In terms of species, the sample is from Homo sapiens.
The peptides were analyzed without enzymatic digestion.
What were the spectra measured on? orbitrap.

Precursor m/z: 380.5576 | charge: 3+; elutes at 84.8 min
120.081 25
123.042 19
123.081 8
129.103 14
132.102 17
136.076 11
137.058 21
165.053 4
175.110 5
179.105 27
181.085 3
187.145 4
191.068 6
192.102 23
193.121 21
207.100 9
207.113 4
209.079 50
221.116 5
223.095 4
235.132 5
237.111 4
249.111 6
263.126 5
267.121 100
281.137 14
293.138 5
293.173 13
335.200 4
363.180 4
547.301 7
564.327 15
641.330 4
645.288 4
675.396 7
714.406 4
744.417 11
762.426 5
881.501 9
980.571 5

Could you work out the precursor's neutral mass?
Taking the proton mass 1.00728 off the m/z and then multiplying by 3 gives 1138.651 Da.

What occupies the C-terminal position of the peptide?
L/I, that is, leucine or isoleucine.

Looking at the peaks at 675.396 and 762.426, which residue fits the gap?
Gap of 87.030 observed, consistent with residue mass 87.032 for serine (S).

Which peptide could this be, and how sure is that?
RYLNKSFVL (confidence 0.99)

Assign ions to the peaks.
120.081  immonium F
132.102  y1
136.076  immonium Y
547.301  b4
675.396  b5
744.417  b6-H2O
762.426  b6

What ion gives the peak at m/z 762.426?
m/z 762.426 is assigned as b6, that is, the first 6 residues (RYLNKS), charge 1+.

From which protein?
Ankyrin repeat and EF-hand domain-containing protein 1 (ANKEF1, Q9NU02), residues 400 to 408.

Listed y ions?
y1.